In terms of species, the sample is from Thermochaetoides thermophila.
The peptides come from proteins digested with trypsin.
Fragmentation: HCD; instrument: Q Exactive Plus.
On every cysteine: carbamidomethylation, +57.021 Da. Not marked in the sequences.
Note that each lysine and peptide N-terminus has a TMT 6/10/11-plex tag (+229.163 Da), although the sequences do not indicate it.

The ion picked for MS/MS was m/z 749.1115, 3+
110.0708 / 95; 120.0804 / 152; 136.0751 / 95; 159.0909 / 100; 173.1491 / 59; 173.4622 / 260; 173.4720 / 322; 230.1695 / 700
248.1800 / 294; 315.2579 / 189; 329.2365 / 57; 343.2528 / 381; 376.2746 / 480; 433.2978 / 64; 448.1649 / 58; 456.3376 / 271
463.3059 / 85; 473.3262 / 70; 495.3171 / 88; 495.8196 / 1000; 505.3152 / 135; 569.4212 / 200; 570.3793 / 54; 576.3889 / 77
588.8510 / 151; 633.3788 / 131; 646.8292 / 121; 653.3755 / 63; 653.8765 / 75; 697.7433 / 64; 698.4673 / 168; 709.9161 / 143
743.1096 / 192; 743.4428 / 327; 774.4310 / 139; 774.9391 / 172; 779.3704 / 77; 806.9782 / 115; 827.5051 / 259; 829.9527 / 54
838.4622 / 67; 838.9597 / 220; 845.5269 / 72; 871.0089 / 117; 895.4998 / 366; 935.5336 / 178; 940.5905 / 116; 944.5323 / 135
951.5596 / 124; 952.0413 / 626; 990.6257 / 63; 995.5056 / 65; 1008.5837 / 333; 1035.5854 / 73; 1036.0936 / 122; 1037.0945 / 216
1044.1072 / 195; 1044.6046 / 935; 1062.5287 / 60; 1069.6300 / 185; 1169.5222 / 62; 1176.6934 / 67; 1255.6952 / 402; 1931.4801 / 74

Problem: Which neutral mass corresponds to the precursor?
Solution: Using (m/z − 1.00728) × 3, the mass is 2244.313 Da.

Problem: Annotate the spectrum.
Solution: y1 at 376.27; y2 at 505.32; y3 at 633.38; y4 at 990.63; y4^2 at 495.82; y6 at 1176.69; y6^2 at 588.85; y7^2 at 653.38; y8^2 at 709.92; y9^2 at 774.43; y10^2 at 838.96; y11^2 at 895.50; y12^2 at 952.04; b1 at 343.25; b2 at 456.34; b3 at 569.42; b4 at 698.47; b5 at 827.51; b6 at 940.59; b7 at 1069.63; b9 at 1255.70; b10^2 at 806.98; b11^2 at 871.01; b12^2 at 935.53; y10-H2O^2 at 829.95; a1 at 315.26; precursor-H2O^3 at 743.11; precursor-NH3^3 at 743.44; tag ion at 230.17; y7^2 iso1 at 653.88; y9^2 iso1 at 774.94

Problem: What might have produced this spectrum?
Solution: {"LLLEELEADKQEK": "99%"}

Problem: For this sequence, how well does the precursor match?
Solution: The computed m/z is 749.1135; the error is therefore -2.6 ppm.

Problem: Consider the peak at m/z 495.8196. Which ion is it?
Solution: That's y4^2 at m/z 495.8196, in other words the last 4 residues (KQEK), charge 2+.

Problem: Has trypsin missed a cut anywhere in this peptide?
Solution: 1 skipped, after K10.

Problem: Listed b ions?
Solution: b1, b2, b3, b4, b5, b6, b7, b9, b10, b11 and b12.